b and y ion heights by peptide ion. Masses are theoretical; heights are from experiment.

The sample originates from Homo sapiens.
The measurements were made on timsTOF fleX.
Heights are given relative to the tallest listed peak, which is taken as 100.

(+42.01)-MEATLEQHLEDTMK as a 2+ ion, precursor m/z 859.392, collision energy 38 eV
1440.631|9 (b12)
1415.683|10 (y12)
1344.646|9 (y11)
1339.583|22 (b11)
1243.599|64 (y10)
1130.515|54 (y9)
1001.472|57 (y8)
982.430|22 (b8)
873.413|50 (y7)
845.371|20 (b7)
736.355|88 (y6)
717.312|45 (b6)
623.271|29 (y5)
588.270|71 (b5)
494.228|65 (y4)
475.186|100 (b4)
374.138|97 (b3)
303.101|38 (b2)
278.153|50 (y2)

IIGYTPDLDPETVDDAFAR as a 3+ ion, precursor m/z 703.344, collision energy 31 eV
1560.718|6 (y14)
1414.710|17 (b13)
1348.638|14 (y12)
1235.554|29 (y11)
1214.594|25 (b11)
1120.527|17 (y10)
1023.474|52 (y9)
997.971|31 (y18^2)
988.499|46 (b9)
941.429|33 (y17^2)
894.432|45 (y8)
873.472|31 (b8)
831.386|35 (y15^2)
793.384|65 (y7)
780.862|33 (y14^2)
760.388|51 (b7)
694.315|50 (y6)
618.281|46 (y11^2)
579.289|52 (y5)
560.767|100 (y10^2)
548.308|33 (b5)
464.262|36 (y4)
447.719|70 (y8^2)
447.260|55 (b4)
397.196|59 (y7^2)
393.224|12 (y3)

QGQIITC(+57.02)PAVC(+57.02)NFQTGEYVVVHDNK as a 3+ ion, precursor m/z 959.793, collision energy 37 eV
1282.617|34 (y22^2)
1226.075|61 (y21^2)
1169.533|53 (y20^2)
1119.009|51 (y19^2)
905.415|100 (y15^2)
711.378|12 (y6)
612.310|78 (y5)
540.314|48 (b5)
513.242|42 (y4)
427.230|79 (b4)